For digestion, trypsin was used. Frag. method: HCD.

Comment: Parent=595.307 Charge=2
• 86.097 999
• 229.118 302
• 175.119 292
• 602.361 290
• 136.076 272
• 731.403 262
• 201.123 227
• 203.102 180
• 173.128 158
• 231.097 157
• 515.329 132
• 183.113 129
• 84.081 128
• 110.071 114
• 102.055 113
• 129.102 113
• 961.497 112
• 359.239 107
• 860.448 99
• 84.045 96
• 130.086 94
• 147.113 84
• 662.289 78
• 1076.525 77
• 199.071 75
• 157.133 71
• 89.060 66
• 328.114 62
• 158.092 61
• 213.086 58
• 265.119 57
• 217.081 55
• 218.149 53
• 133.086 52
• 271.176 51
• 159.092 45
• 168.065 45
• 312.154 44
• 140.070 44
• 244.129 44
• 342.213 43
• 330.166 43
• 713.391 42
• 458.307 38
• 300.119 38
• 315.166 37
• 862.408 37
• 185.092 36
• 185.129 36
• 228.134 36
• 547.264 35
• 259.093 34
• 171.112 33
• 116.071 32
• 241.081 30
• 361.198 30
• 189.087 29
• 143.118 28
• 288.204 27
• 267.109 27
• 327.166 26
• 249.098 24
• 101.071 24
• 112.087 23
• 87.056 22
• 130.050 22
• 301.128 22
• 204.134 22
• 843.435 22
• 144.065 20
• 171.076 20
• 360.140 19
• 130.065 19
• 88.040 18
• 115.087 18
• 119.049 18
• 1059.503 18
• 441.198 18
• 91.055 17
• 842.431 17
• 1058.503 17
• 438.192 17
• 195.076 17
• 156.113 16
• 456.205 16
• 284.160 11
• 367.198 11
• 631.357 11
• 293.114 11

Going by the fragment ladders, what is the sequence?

In neutral form, the 2+ precursor at m/z 595.307 has a mass of 1188.599 Da.

y ladder from the C-terminus, baseline water + proton = 19.018:
y1 175.119: +156.101 = R
y2 288.204: +113.085 = L/I
y3 359.239: +71.035 = A
y4 458.307: +99.068 = V
y5 515.329: +57.022 = G
y6 602.361: +87.032 = S
y7 731.403: +129.042 = E
y8 860.448: +129.045 = E
y9 961.497: +101.049 = T
y10 1076.525: +115.028 = D
What is left from the last y ion to MH+: 113.08 = L/I

Reading the b ions from the N-terminus, with a proton (1.007) as the start:
b2 229.118: +228.111 = a gap, perhaps D + L/I, or E + V, or M + P
b3 330.166: +101.048 = T

The matched peptide is LDTEESGVALR, calculated mass 1188.599 Da. These steps cannot tell L from I.

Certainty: secure
Fragment annotation:
84.045: imm(E-H2O)
86.097: imm(L/I)
88.040: imm(D)
102.055: imm(E)
112.087: imm(R-NH3)
143.118: internal-VA-CO
157.133: internal-AL-CO
158.092: y1-NH3
171.112: internal-VA
175.119: y1
185.129: internal-AL
189.087: internal-DT-CO
199.071: internal-DT-H2O
201.123: a2
203.102: internal-TE-CO
213.086: internal-TE-H2O
217.081: internal-DT
228.134: internal-GVA
229.118: b2
231.097: internal-TE
241.081: internal-EE-H2O
244.129: internal-SGV
259.093: internal-EE
271.176: y2-NH3
288.204: y2
312.154: b3-H2O
315.166: internal-SGVA
330.166: b3
342.213: y3-NH3
359.239: y3
360.140: internal-TEE
441.198: b4-H2O
458.307: y4
515.329: y5
602.361: y6
713.391: y7-H2O
731.403: y7
842.431: y8-H2O
860.448: y8
961.497: y9
1058.503: y10-H2O
1059.503: y10-NH3
1076.525: y10